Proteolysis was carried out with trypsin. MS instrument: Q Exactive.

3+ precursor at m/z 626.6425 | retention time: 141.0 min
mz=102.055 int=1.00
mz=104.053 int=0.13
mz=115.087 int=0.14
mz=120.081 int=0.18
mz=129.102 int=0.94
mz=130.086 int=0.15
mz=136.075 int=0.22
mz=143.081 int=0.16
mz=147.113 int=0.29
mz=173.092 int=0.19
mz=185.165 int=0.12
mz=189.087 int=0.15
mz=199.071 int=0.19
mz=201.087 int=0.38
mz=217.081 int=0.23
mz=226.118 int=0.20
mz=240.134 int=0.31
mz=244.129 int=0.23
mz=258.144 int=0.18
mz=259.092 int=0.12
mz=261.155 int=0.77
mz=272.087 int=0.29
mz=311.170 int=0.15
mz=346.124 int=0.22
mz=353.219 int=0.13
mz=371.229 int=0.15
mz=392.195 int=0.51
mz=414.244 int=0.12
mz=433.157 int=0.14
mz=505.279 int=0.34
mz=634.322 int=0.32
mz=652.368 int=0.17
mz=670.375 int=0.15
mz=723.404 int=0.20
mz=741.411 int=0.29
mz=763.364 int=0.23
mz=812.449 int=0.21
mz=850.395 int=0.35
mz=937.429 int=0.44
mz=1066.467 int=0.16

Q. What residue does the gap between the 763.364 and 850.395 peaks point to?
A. Observed 87.031, residue mass 87.032, matched to serine (S).

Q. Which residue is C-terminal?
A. K, that is, lysine.

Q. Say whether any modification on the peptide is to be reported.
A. No, none.

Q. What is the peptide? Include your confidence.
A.
1. EKLVEAAAESSEELMNK (99%)

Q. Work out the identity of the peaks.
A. 147.113 -> y1, 261.155 -> y2, 392.195 -> y3, 505.279 -> y4, 634.322 -> y5, 763.364 -> y6, 850.395 -> y7, 937.429 -> y8, 1066.467 -> y9, 258.144 -> b2, 371.229 -> b3, 670.375 -> b6, 741.411 -> b7, 812.449 -> b8, 129.102 -> y1-H2O, 130.086 -> y1-NH3, 244.129 -> y2-NH3, 240.134 -> b2-H2O, 353.219 -> b3-H2O, 652.368 -> b6-H2O, 723.404 -> b7-H2O, 102.055 -> a1, 115.087 -> int(AA-CO), 143.081 -> int(AA), 173.092 -> int(EA-CO), 189.087 -> int(ES-CO), 199.071 -> int(ES-H2O), 201.087 -> int(EA), 217.081 -> int(ES), 259.092 -> int(EE), 346.124 -> int(SEE), 433.157 -> int(ESSE), 104.053 -> immonium M